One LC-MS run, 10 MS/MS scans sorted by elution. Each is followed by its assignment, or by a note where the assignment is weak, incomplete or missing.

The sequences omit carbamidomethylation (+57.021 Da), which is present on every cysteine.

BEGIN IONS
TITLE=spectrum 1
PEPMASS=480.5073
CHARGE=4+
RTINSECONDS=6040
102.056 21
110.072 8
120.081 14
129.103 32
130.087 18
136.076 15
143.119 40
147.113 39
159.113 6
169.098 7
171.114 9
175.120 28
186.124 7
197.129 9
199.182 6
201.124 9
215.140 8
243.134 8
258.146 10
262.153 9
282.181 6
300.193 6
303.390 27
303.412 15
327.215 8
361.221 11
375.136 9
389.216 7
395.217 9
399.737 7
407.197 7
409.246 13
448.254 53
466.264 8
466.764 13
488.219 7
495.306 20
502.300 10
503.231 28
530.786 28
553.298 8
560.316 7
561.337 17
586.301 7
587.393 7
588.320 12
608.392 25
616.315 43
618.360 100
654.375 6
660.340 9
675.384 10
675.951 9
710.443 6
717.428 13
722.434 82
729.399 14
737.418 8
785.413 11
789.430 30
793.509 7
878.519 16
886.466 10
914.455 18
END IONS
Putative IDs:
1. KCDVLIEPFRPGVMEK picked at isotope +1, 0.90
Identified fragments:
102.056 E immonium
120.081 F immonium
129.103 y1-H2O
130.087 y1-NH3
147.113 y1
258.146 y2-H2O
375.136 int. CDV
407.197 y3
488.219 int. CDVL
503.231 b4
530.786 y9²⁺
586.301 y10-H2O²⁺
588.320 a5
616.315 b5
654.375 int. PFRPGV
660.340 y6
729.399 b6

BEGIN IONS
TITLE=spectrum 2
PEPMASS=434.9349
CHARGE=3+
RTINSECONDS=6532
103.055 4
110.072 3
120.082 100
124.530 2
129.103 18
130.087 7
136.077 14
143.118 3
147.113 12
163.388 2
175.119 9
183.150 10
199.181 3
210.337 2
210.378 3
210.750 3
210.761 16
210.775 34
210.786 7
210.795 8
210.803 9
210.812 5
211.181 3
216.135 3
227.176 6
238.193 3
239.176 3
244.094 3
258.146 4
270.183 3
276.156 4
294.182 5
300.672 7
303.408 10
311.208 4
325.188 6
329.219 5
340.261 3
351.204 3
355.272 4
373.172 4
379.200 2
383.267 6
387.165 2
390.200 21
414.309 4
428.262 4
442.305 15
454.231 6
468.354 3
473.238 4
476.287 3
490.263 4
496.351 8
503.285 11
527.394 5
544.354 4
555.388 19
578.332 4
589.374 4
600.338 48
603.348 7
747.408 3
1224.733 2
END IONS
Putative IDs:
1. SKLILFPINEK picked at isotope +1, 0.99
Identified fragments:
120.082 F immonium
129.103 y1-H2O
130.087 y1-NH3
147.113 y1
199.181 int. LI-CO
216.135 b2
227.176 int. LI
244.094 int. NE
258.146 y2-H2O
276.156 y2
300.672 y5²⁺
311.208 b3-H2O
325.188 int. PIN
329.219 b3
340.261 int. LIL
355.272 int. KLI
373.172 y3-NH3
390.200 y3
414.309 a4
442.305 b4
454.231 int. PINE
468.354 int. KLIL
503.285 y4
527.394 a5
555.388 b5
600.338 y5
747.408 y6

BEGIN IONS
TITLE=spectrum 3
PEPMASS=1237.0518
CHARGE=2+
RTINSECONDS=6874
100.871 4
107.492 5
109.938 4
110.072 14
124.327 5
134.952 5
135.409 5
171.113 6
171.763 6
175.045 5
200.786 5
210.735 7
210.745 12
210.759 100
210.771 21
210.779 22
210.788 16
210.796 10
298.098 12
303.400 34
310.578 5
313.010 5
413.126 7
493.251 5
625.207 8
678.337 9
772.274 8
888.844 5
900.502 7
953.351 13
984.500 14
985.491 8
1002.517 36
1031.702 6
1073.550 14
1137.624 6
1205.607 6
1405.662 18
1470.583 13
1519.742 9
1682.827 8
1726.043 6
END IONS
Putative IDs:
1. HCDETFYLSN[+0.9840]MAPQVGQGFNR picked at isotope +1, 0.80
2. HCDETFYLSNMAPQVGQGFNR picked at isotope +2, 0.10
Identified fragments (top candidate):
110.072 H immonium
298.098 b2
413.126 b3
493.251 y4
625.207 b5-H2O
678.337 y6
772.274 b6-H2O
953.351 b7
985.491 y9-NH3
1002.517 y9
1073.550 y10
1470.583 b12
1519.742 y14

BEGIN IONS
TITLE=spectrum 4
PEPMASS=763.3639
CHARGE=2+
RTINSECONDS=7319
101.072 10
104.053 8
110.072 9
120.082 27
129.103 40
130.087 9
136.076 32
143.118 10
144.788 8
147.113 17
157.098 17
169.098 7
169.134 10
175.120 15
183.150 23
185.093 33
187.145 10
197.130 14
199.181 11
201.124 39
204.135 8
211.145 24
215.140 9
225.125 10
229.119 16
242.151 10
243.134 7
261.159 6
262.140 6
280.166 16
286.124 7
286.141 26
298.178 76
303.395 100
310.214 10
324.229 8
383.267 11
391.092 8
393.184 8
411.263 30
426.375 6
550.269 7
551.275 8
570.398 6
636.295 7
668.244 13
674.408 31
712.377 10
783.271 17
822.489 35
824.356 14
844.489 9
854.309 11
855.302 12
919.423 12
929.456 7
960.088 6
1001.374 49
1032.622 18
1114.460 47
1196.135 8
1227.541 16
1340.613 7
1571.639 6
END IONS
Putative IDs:
1. SPLIIFADCDMDK picked at isotope +1, 0.99
Identified fragments:
104.053 M immonium
120.082 F immonium
129.103 y1-H2O
130.087 y1-NH3
147.113 y1
157.098 a2
185.093 b2
262.140 y2
280.166 b3-H2O
298.178 b3
324.229 int. PLI
383.267 a4
391.092 int. DCD
393.184 y3
411.263 b4
668.244 y5
783.271 y6
854.309 y7
1001.374 y8
1114.460 y9
1227.541 y10
1340.613 y11

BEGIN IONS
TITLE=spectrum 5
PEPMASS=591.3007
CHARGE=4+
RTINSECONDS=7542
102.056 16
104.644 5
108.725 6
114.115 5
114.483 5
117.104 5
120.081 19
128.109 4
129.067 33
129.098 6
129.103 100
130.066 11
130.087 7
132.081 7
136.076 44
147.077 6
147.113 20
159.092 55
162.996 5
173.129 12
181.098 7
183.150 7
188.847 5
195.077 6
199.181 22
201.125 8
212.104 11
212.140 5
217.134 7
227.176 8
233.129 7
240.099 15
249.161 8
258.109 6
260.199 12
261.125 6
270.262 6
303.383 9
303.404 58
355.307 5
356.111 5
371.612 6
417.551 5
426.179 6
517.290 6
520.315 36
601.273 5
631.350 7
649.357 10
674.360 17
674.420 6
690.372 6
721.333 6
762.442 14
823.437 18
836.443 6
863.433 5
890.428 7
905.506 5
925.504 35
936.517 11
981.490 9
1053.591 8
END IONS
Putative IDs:
1. EQWTKYEEDVKYLEPYLK picked at isotope +1, 0.90
Identified fragments:
102.056 a1
129.103 y1-H2O
130.087 y1-NH3
136.076 Y immonium
147.113 y1
159.092 W immonium
240.099 b2-H2O
258.109 b2
260.199 y2
426.179 b3-H2O
520.315 y4
631.350 y5-H2O
649.357 y5
762.442 y6
925.504 y7
1053.591 y8

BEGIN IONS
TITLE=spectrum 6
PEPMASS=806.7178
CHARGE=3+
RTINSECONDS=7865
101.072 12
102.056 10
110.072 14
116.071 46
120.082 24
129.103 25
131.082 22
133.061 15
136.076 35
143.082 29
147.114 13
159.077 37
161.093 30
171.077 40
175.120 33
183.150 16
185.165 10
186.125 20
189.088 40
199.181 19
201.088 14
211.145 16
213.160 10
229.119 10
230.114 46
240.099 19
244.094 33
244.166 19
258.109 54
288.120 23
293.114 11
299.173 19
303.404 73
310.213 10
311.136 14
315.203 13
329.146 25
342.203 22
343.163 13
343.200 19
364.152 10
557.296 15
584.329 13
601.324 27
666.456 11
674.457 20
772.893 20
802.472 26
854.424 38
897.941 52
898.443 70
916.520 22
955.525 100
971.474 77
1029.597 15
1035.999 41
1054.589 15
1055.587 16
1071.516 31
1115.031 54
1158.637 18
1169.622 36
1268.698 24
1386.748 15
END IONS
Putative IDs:
1. STSAEFSYVEDIEEREWLAR picked at isotope +1, 0.90
Identified fragments:
102.056 E immonium
120.082 F immonium
136.076 Y immonium
161.093 a2
171.077 b2-H2O
175.120 y1
189.088 b2
258.109 b3-H2O
288.120 int. SAE
329.146 b4-H2O
364.152 int. EFS
601.324 y9²⁺
772.893 y12²⁺
854.424 y13²⁺
897.941 y14²⁺
898.443 y14²⁺ isotope
971.474 y15²⁺
1035.999 y16²⁺
1071.516 y17²⁺
1115.031 y18²⁺

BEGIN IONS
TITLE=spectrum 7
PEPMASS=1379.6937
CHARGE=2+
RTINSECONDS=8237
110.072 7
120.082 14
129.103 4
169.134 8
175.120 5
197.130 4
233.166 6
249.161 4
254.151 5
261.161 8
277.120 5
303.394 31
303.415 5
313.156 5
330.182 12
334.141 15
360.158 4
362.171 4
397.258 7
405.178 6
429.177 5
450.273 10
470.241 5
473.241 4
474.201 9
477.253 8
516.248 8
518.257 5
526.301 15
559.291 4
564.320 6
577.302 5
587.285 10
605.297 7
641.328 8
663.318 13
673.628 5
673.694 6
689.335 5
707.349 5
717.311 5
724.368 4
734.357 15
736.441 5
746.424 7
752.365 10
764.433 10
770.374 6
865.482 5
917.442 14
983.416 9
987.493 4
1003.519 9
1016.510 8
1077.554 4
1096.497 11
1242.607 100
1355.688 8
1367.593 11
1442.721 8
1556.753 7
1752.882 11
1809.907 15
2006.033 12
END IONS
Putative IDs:
1. LFEGASFPVGPVNSIPEVFEDEHIK picked at isotope +1, 0.99
Identified fragments:
110.072 H immonium
120.082 F immonium
129.103 y1-H2O
169.134 int. PV-CO
197.130 int. PV
233.166 a2
254.151 int. PVG
261.161 b2
277.120 int. FE
334.141 int. FEG
397.258 y3
405.178 int. FEGA
450.273 int. PVGPV
473.241 int. PEVF
526.301 y4
564.320 int. PVGPVN
577.302 a6
587.285 b6-H2O
605.297 b6
641.328 y5
717.311 int. PEVFED
724.368 a7
734.357 b7-H2O
752.365 b7
770.374 y6
917.442 y7
987.493 b10-H2O
1003.519 y18²⁺
1016.510 y8
1242.607 y10
1355.688 y11
1442.721 y12
1556.753 y13
1752.882 y15
1809.907 y16
2006.033 y18

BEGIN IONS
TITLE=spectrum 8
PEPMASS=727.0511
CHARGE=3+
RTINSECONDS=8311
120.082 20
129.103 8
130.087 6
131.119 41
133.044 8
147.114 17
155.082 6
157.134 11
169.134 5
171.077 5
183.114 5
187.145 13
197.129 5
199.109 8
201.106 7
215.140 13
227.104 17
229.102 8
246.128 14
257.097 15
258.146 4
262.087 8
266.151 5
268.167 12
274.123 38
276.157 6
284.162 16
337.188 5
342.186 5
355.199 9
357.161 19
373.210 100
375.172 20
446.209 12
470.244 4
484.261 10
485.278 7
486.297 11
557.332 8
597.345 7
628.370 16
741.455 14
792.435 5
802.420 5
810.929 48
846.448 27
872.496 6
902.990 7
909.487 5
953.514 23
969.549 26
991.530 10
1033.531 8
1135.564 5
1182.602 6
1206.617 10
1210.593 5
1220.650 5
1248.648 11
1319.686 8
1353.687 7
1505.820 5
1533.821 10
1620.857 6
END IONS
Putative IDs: no confident match

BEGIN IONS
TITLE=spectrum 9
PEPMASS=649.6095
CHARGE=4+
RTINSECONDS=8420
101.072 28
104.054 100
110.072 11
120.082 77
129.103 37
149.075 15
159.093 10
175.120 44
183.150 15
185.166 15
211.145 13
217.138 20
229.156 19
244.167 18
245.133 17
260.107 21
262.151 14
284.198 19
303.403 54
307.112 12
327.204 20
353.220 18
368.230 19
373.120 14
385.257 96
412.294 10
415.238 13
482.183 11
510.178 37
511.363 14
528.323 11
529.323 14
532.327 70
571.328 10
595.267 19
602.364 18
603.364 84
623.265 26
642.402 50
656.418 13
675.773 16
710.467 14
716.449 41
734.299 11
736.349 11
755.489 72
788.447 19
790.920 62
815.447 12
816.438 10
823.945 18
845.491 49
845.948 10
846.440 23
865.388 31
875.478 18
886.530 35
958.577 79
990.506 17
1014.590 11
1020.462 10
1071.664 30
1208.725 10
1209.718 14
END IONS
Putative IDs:
1. VKGILMLMQPCDHIIEIAFPLR picked at isotope +1, 0.98
Identified fragments:
101.072 Q immonium
104.054 M immonium
110.072 H immonium
120.082 F immonium
175.120 y1
211.145 b2-NH3
217.138 int. LM-CO
245.133 int. LM
260.107 int. MQ
284.198 int. GIL
368.230 y3-NH3
373.120 int. PCD
385.257 y3
412.294 int. KGIL
415.238 int. GILM
510.178 int. PCDH
511.363 b5
532.327 y4
603.364 y5
623.265 int. PCDHI
642.402 b6
716.449 y6
736.349 int. PCDHII
755.489 b7
790.920 y13²⁺
845.491 y7
845.948 y14-H2O²⁺
846.440 y14-NH3²⁺
886.530 b8
958.577 y8
1014.590 b9
1071.664 y9
1208.725 y10
1209.718 y10 isotope

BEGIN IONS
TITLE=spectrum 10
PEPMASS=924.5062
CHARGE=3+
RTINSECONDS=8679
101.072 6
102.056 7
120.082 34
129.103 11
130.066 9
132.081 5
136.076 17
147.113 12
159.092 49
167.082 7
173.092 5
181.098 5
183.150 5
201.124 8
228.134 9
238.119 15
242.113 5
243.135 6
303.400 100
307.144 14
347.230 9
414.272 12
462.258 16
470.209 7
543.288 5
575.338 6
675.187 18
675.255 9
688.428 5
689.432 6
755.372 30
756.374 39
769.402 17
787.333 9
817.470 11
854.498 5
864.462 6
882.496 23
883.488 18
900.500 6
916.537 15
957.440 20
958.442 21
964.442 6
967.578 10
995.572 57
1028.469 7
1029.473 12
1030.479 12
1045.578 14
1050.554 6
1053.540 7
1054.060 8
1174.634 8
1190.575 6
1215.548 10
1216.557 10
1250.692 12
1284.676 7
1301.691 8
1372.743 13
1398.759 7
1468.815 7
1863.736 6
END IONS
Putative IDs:
1. RPTVEWILPSAFAQQEVELLDSLK picked at isotope +2, 0.99
Identified fragments:
101.072 Q immonium
102.056 E immonium
120.082 F immonium
129.103 y1-H2O
147.113 y1
159.092 W immonium
347.230 y3
462.258 y4
575.338 y5
688.428 y6
689.432 y6 isotope
769.402 b6
817.470 y7
882.496 b7
916.537 y8
967.578 a8
995.572 b8
1045.578 y9
1250.692 b11
1284.676 y11-NH3
1301.691 y11
1372.743 y12
1468.815 b13

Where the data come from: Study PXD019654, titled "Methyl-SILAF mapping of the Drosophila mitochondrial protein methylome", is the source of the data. The sample is from Drosophila melanogaster. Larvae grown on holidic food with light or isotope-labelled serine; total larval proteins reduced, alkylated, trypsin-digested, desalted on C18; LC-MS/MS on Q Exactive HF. Peptides were produced with trypsin as the protease. Ions fragmented via HCD.